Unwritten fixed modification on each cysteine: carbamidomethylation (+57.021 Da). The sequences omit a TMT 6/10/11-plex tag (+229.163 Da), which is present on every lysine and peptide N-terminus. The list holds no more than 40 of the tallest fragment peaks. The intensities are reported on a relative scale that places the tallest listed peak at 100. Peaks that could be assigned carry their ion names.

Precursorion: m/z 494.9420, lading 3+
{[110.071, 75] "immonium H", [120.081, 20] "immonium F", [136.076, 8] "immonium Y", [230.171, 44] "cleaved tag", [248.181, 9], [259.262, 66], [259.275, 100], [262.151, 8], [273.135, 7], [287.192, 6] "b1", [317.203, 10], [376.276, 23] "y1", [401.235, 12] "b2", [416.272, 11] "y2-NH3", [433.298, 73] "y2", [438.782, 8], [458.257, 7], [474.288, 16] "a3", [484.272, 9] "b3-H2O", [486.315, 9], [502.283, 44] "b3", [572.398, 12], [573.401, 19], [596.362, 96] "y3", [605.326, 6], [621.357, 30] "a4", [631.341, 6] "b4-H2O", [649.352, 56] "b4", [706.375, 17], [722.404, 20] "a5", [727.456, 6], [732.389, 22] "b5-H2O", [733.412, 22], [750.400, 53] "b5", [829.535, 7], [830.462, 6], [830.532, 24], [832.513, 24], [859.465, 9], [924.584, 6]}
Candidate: GNTFTHYGK, 99%
PTMs: only the fixed ones
Chemical formula: C62[13C]8H105N15[15N]2O18
Calculated mass: 1481.8033 Da
Error: +0.6 ppm
Explained intensity: 62%
Backbone bonds with an ion: 8 of 8
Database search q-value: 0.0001
From protein: Spore cortex-lytic enzyme (sleB, P50739)
Protein's organism: Bacillus subtilis
Observed mass: 1481.804 Da

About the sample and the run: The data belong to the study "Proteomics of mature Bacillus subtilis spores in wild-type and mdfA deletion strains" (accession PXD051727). Taxonomy: Bacillus subtilis PY79. Conditions of this sample: strain: PY79; material: mature spores; extract: high pH reversed-phase peptide fraction; fraction: 5. The protease used was trypsin. The experiment used Orbitrap Fusion as its mass spectrometer.